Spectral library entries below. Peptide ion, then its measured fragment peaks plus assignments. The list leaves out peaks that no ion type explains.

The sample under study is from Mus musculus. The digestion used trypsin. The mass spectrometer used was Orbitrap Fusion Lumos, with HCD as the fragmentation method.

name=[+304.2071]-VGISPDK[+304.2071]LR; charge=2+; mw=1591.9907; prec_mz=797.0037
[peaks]
175.12/23.3 "y1"
305.21/33.8 "cleaved tag"
376.29/31.5 "a1"
404.28/50.0 "b1"
461.30/21.5 "b2"
546.39/10.3 "a3"
574.39/21.2 "b3"
653.41/7.9 "b7^2"
661.42/15.8 "b4"
703.48/11.8 "y3-NH3"
720.51/100.0 "y3"
788.00/10.8 "precursor-H2O^2"
788.49/40.8 "precursor-NH3^2"
873.50/29.1 "b6"
915.56/15.7 "y5-NH3"
932.59/19.0 "y5"
1002.59/9.7 "y6-NH3"
1019.62/34.8 "y6"
1132.70/8.2 "y7"
1189.72/83.0 "y8"
Certainty: 99%

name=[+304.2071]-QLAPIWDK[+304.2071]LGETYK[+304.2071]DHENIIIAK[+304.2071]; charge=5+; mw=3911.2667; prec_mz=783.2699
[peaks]
110.07/5.9 "Imm-H"
136.08/45.9 "Imm-Y"
159.09/12.3 "Imm-W"
305.21/20.5 "cleaved tag"
433.27/33.5 "b1"
451.32/100.0 "y1"
522.36/88.5 "y2"
546.36/31.9 "b2"
617.39/67.7 "b3"
635.44/85.4 "y3"
748.53/34.0 "y4"
780.98/14.6 "b8^2"
827.53/18.6 "b5"
837.52/5.7 "b9^2"
861.61/7.4 "y5"
891.19/15.3 "b15^3"
930.55/8.2 "b11^2"
975.65/8.0 "y6"
1017.90/9.9 "b18^3"
1128.64/11.6 "b7"
Certainty: 90%

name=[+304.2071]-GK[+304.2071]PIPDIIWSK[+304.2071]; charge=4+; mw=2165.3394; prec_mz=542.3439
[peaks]
159.09/29.1 "Imm-W"
213.09/8.2 "int(PD)"
272.18/1.2 "int(IW-CO)"
300.17/1.2 "int(IW)"
305.21/7.6 "cleaved tag"
326.17/2.7 "int(IPD)"
354.21/7.9 "y3-NH3^2"
362.24/1.3 "b1"
362.72/1.4 "y3^2"
397.77/11.7 "b2^2"
446.30/1.1 "b3^2"
451.32/25.9 "y1"
502.84/38.6 "b4^2"
538.35/35.1 "y2"
600.37/2.3 "b6-NH3^2"
608.88/100.0 "b6^2"
665.42/40.1 "b7^2"
706.42/2.6 "y3-H2O"
721.97/14.6 "b8^2"
724.43/25.2 "y3"
794.54/2.4 "b2"
837.52/1.2 "y4"
1004.68/1.7 "b4"
Certainty: 99%

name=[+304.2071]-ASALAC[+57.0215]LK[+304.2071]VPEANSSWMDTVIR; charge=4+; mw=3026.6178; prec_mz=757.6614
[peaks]
159.09/36.7 "Imm-W"
175.12/16.3 "y1"
199.11/11.4 "int(PE-CO)"
202.08/4.0 "int(NS)"
227.10/21.0 "int(PE)"
232.07/5.5 "int(AC[+57.0215])"
246.13/11.6 "int(C[+57.0215]L-CO)"
271.18/4.4 "y2-NH3"
274.12/6.5 "int(C[+57.0215]L)"
288.20/6.0 "y2"
298.14/10.9 "int(PEA)"
305.21/59.7 "cleaved tag"
376.25/9.5 "b1"
387.27/5.0 "y3"
412.18/8.1 "int(PEAN)"
463.28/11.5 "b2"
488.32/47.0 "y4"
504.38/11.8 "int(K[+304.2071]V-CO)"
506.33/6.4 "a3"
516.31/6.6 "b3-H2O"
532.38/14.4 "int(K[+304.2071]V)"
534.32/87.5 "b3"
546.39/20.9 "int(LK[+304.2071])"
603.35/22.0 "y5"
619.41/6.5 "a4"
645.46/8.2 "int(LK[+304.2071]V)"
647.41/92.3 "b4"
706.42/24.6 "int(C[+57.0215]LK[+304.2071])"
712.43/100.0 "b8^2"
718.44/73.9 "b5"
734.39/31.7 "y6"
761.97/58.6 "b9^2"
805.50/8.1 "int(C[+57.0215]LK[+304.2071]V)"
878.47/27.2 "b6"
920.47/32.3 "y7"
991.56/5.7 "b7"
1007.50/25.8 "y8"
1019.04/6.3 "y15^2"
1045.58/4.4 "b15-H2O^2"
1094.53/18.2 "y9"
1208.58/14.9 "y10"
1279.61/15.6 "y11"
1408.65/4.1 "y12"
1409.66/4.3 "y12 13C"
1487.69/7.4 "y13-H2O"
1488.68/10.5 "y13-NH3"
1505.71/66.6 "y13"
Certainty: 99%